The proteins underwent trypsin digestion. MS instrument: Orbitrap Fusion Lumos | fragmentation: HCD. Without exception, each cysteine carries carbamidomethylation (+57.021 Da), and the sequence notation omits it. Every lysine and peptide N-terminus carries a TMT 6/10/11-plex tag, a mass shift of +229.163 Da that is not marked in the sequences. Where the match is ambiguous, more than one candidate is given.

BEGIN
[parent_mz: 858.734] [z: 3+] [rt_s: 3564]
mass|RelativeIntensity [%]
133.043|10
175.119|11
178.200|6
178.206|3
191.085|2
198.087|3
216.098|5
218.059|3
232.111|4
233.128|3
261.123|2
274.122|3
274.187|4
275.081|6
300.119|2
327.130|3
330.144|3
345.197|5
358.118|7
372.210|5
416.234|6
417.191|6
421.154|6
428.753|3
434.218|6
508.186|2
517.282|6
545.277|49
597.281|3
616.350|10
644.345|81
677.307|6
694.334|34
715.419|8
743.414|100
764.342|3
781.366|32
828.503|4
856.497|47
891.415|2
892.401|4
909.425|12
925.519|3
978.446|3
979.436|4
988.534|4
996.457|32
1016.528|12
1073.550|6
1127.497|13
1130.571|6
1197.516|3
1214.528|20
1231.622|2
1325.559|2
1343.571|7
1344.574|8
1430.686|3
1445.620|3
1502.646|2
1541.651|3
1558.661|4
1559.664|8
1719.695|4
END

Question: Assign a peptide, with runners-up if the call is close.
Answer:
1) DAEVVLCGGTESMSQSPYCVR 0.99

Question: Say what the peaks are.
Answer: {"imm. C(cam)": 133.043, "y1": 175.119, "int. SQ-H2O": 198.087, "int. SQ": 216.098, "int. CG": 218.059, "int. PY-CO": 233.128, "int. PY": 261.123, "int. LC": 274.122, "y2": 274.187, "int. CGG": 275.081, "b1": 345.197, "b2": 416.234, "y3-NH3": 417.191, "int. PYC": 421.154, "y3": 434.218, "int. SPYC": 508.186, "a3": 517.282, "b3": 545.277, "y4": 597.281, "a4": 616.350, "b4": 644.345, "y5-NH3": 677.307, "y5": 694.334, "a5": 715.419, "b5": 743.414, "y6-NH3": 764.342, "y6": 781.366, "a6": 828.503, "b6": 856.497, "y7-H2O": 891.415, "y7-NH3": 892.401, "y7": 909.425, "y8-H2O": 978.446, "y8-NH3": 979.436, "a7": 988.534, "y8": 996.457, "b7": 1016.528, "b8": 1073.550, "y9": 1127.497, "b9": 1130.571, "y10": 1214.528, "b10": 1231.622, "y11-H2O": 1325.559, "y11": 1343.571, "y11 iso1": 1344.574, "y14": 1558.661, "y14 iso1": 1559.664}

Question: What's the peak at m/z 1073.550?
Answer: The peak at m/z 1073.550 is b8: the first 8 residues (DAEVVLCG), charge 1+.

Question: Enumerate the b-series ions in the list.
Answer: b1, b2, b3, b4, b5, b6, b7, b8, b9 and b10.